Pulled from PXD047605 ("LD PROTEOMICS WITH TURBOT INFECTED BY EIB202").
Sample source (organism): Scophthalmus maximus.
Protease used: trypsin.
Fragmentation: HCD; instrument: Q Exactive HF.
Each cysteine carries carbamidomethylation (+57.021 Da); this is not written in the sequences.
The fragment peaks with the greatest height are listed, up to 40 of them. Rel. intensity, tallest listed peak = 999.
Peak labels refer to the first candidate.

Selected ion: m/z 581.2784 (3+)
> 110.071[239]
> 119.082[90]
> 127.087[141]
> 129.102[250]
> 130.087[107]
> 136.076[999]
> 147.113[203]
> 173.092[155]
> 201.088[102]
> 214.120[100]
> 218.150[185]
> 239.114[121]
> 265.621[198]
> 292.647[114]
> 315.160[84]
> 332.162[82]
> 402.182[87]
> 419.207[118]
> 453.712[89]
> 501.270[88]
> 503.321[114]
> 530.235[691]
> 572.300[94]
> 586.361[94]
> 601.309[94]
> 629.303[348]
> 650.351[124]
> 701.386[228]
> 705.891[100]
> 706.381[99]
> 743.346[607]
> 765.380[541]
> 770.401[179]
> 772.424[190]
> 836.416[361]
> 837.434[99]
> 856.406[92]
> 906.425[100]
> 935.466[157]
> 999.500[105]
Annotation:
y1	147.113
y2	218.150
y5	503.321
y6	650.351
y7	765.380
y8	836.416
b2	239.114
b3	402.182
b4	530.235
b4++	265.621
b5	629.303
b5++	315.160
b6	743.346
b7++	453.712
y1-H2O	129.102
y1-NH3	130.087
y7-CH4SO	701.386
y8-CH4SO	772.424
a5	601.309
internal TA	173.092
internal VN	214.120
H immonium	110.071
Y immonium	136.076
Best candidate: HTYQVNYADM(ox)TALAK, 99%
Mods: oxidation on M10
Theoretical neutral mass: 1740.8141 Da
Intensity explained: 77%
Precursor neutral mass: 1740.813 Da